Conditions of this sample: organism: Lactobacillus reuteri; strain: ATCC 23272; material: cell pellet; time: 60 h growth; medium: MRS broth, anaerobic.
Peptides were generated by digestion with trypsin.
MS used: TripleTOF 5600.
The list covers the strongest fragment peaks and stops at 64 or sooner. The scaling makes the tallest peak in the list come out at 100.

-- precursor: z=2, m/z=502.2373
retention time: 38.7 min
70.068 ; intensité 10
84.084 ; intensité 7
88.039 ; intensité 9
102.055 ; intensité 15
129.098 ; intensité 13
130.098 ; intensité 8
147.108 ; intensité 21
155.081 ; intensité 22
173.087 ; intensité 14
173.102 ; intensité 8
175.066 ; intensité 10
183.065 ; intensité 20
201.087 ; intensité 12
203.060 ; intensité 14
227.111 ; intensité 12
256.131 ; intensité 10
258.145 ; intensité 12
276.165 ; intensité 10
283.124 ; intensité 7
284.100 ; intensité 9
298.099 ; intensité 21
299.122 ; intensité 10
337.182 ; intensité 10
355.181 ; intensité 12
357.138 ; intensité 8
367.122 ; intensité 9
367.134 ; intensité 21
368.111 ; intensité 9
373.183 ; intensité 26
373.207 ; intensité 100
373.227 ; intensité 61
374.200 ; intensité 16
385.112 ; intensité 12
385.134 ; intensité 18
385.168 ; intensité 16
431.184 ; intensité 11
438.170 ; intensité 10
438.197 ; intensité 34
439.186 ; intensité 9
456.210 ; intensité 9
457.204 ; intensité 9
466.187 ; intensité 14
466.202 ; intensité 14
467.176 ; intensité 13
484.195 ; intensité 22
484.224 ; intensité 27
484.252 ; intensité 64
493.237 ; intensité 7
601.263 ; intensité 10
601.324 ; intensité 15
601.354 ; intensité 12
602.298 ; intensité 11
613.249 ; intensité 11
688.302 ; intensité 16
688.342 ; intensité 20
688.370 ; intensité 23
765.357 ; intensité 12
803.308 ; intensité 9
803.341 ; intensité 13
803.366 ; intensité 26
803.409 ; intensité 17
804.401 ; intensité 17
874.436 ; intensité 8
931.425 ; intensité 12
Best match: EADSVEPEK (0.99)
Elemental formula: C41H66N10O19 | Calculated mass: 1002.4506 Da | Error: +9.4 ppm | From protein: Pyruvate dehydrogenase E1 component subunit alpha (Lreu_0631, A5VJ72) | Neutral mass: 1002.460 Da
Annotation:
- 147.11: y1
- 276.17: y2
- 373.21: y3
- 601.32: y5
- 688.34: y6
- 803.37: y7
- 874.44: y8
- 201.09: b2
- 258.15: y2-H2O
- 484.25: y4-H2O
- 298.10: b3-H2O
- 385.13: b4-H2O
- 484.20: b5-H2O
- 613.25: b6-H2O
- 102.06: a1
- 173.09: a2
- 493.24: precursor-H2O++
- 431.18: internal DSVE
- 70.07: immonium P
- 84.08: immonium K-NH3
- 88.04: immonium D